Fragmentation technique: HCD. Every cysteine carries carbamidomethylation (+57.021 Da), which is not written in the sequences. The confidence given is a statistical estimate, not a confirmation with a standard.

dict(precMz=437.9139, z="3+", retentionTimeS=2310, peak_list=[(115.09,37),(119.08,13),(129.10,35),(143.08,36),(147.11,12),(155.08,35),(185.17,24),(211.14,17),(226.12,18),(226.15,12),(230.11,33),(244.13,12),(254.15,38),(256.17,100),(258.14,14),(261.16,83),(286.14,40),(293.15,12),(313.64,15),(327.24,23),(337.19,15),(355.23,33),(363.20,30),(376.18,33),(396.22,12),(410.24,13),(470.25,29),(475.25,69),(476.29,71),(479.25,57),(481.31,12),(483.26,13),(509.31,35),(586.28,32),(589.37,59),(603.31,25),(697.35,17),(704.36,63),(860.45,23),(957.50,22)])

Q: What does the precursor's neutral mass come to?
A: From (m/z − 1.00728) × 3 we get 1310.720 Da.

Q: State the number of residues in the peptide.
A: It has 13 residues.

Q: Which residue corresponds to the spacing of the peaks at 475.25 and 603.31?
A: A difference of 128.06 is observed; it matches glutamine (Q), residue mass 128.06.

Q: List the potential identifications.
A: AALVPGVTQVDNK
Estimated confidence: confident, 99%
Next best: none found

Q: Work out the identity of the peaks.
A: 115.09 -> a2, 129.10 -> y1-H2O, 143.08 -> b2, 147.11 -> y1, 155.08 -> int. PG, 230.11 -> int. TQ, 244.13 -> y2-NH3, 254.15 -> int. VPG, 256.17 -> b3, 258.14 -> int. GVT, 261.16 -> y2, 293.15 -> y5-H2O^2+, 327.24 -> a4, 355.23 -> b4, 376.18 -> y3, 470.25 -> y9-H2O^2+, 475.25 -> y4, 479.25 -> y9^2+, 481.31 -> a6, 483.26 -> int. PGVTQ, 509.31 -> b6, 586.28 -> y5-NH3, 603.31 -> y5, 704.36 -> y6, 860.45 -> y8, 957.50 -> y9